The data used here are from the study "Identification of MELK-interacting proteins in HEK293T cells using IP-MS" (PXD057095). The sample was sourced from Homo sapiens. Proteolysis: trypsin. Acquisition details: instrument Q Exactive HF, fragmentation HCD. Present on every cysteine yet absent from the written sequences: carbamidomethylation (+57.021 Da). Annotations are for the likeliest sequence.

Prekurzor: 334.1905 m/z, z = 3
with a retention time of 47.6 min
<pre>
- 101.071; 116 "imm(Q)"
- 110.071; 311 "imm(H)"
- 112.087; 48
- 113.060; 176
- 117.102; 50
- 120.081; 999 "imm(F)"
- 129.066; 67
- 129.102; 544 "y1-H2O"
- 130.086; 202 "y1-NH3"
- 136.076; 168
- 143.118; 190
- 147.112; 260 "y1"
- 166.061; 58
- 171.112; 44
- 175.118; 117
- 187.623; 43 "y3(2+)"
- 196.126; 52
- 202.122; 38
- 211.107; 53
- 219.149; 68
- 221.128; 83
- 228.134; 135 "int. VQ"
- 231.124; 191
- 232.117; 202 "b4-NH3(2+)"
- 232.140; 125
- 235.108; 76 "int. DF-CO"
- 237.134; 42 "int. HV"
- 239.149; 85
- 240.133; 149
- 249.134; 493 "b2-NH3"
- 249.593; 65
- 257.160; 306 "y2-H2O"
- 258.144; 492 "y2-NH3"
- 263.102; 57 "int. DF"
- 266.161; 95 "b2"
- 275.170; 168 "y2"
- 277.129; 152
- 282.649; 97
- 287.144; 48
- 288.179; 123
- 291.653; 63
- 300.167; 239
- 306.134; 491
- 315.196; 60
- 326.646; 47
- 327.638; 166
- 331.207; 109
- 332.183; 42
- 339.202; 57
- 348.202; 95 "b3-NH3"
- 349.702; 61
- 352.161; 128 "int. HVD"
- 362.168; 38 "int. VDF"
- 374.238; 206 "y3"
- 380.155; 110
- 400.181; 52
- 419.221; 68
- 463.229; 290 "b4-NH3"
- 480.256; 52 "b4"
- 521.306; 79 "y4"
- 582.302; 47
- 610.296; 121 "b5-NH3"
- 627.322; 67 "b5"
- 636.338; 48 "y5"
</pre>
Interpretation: KHVDFVQK
Certainty: 99%
Modified residues: none
Molecular formula: C46H73N13O12
Calculated mass: 999.5502 Da
Explained intensity: 60%
Bond coverage: 6 of 7
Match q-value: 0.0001
Taxon: Homo sapiens